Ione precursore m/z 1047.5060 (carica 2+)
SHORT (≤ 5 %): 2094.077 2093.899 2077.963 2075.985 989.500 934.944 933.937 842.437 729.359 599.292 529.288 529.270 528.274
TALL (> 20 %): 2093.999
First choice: NIFSHDDYLFIAEPEQR
Conf.: 0.90
Precursor error: +5.7 ppm
Matched intensity: 87%
Bonds covered: 6 of 16
Protein match: histidine kinase (D1632_06145, A0A3M7L907)
Residues whose order the peaks leave open: N1-I2, F3-H5, D6-L9, A12-E13, P14-R17
Fragment ions:
529.270 y4
729.359 y6
842.437 y7
989.500 y8
933.937 y15^2
599.292 b5
2093.999 precursor

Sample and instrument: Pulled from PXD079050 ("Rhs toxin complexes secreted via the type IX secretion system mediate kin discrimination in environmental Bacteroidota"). Source organism: Chryseobacterium nematophagum. Sample details: material: culture supernatant (secreted proteins); time: overnight culture; extract: TCA precipitation. The peptides come from proteins digested with trypsin. MS used: timsTOF HT.